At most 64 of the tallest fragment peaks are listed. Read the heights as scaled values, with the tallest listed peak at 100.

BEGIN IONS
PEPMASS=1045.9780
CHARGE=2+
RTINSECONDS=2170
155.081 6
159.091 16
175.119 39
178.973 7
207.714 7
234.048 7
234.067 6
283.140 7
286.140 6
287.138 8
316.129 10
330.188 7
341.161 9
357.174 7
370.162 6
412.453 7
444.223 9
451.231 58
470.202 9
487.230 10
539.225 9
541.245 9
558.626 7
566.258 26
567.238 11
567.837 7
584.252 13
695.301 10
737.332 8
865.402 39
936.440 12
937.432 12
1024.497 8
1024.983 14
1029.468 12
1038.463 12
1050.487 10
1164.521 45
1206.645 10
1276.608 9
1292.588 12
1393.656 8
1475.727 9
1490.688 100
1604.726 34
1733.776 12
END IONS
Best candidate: [Carbamyl]-KWENPTQNNAGLEDFER
Match confidence: 99%
Calculated monoisotopic mass: 2089.9453 Da
Precursor mass error: -1.9 ppm
Explained intensity: 69%
Organism: Homo sapiens
Peak annotations:
m/z 159.091: imm. W
m/z 175.119: y1
m/z 287.138: y2-NH3
m/z 316.129: int WE
m/z 341.161: b2-NH3
m/z 451.231: y3
m/z 470.202: b3-NH3
m/z 487.230: b3
m/z 566.258: y4
m/z 584.252: b4-NH3
m/z 695.301: y5
m/z 737.332: y13-NH3++
m/z 865.402: y7
m/z 936.440: y8
m/z 1050.487: y9
m/z 1164.521: y10
m/z 1292.588: y11
m/z 1490.688: y13
m/z 1604.726: y14
m/z 1733.776: y15

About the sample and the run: Source organism: Homo sapiens. The sample: material: lung tissue; clinical group: lung squamous cell carcinoma tumor; method: label-free LC-MS/MS, Q Exactive, basic reversed-phase fractionation; fraction: bRPLC fraction 06. Proteins were subjected to digestion with trypsin. Fragmented by HCD.